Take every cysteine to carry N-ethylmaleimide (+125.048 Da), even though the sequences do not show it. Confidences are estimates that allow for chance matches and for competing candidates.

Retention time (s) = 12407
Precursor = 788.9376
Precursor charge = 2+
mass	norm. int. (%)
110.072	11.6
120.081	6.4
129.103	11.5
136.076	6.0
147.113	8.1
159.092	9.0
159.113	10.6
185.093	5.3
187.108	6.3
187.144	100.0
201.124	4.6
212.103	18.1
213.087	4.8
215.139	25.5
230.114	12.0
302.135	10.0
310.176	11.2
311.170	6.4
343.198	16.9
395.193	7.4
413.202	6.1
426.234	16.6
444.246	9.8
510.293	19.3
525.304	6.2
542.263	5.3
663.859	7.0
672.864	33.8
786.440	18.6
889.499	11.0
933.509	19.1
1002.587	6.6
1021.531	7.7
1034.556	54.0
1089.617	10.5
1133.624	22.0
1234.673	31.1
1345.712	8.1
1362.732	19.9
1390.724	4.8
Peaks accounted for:
y1 147.113
y2 310.176
y4 510.293
y6 786.440
y7 933.509
y8 1034.556
y9 1133.624
y10 1234.673
y11 1362.732
b2 215.139
b3 343.198
b4 444.246
y1-H2O 129.103
y11-NH3 1345.712
y11-H2O++ 672.864
b4-H2O 426.234
b5-H2O 525.304
a2 187.144
TV internal 201.124
QT-H2O internal 212.103
QT internal 230.114
immonium F 120.081
immonium Y 136.076
Candidate: TIQTVTFLYSLYK
Match confidence: near certain
Mods: none
Molecular formula: C76H117N15O21
Monoisotopic mass: 1575.8548 Da
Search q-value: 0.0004
Precursor neutral mass: 1575.861 Da
Residues the ladder does not order: T1-I2, L8-Y9, S10-L11

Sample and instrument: Sample origin: Drosophila melanogaster. Recorded for this sample: strain: S2R+; material: cells; genotype: control knockdown (lacZ dsRNA). The proteins underwent trypsin digestion. MS2 spectra: HCD, acquired on Q Exactive Plus.